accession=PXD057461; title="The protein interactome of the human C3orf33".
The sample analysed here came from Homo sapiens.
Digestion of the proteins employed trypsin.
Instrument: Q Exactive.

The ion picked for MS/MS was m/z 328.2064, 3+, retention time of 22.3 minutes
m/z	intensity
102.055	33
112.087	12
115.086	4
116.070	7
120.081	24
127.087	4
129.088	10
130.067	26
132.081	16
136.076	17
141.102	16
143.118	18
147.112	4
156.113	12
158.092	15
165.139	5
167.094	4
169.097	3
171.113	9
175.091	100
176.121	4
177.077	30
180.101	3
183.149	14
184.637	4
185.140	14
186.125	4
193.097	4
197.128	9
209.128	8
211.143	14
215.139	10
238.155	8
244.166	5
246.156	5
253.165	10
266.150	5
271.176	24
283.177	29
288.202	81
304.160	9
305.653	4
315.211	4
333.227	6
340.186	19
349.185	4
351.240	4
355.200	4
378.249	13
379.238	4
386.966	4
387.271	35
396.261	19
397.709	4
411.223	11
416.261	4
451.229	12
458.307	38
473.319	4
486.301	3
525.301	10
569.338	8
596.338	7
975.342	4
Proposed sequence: (+57.02)-KPLEAVLR
Posterior probability: 80%
Next best: K(+57.02)PLEAVLR 10%
Protein match: Metastasis-associated protein MTA1 (MTA1, Q13330)
Residues: 532-539
Protein's organism: Homo sapiens
Peak labels (first sequence): y2 (288.202), y4 (458.307), y3 (387.271), E immonium (102.055), b2 (283.177), y2-NH3 (271.176), b3 (396.261), internal-PLE (340.186), y1-NH3 (158.092), b3-H2O (378.249), R-NH3 immonium (112.087), internal-PLEA (411.223), b4 (525.301), y5-H2O (569.338), b5 (596.338), b2-NH3 (266.150), b1 (186.125), b3-NH3 (379.238)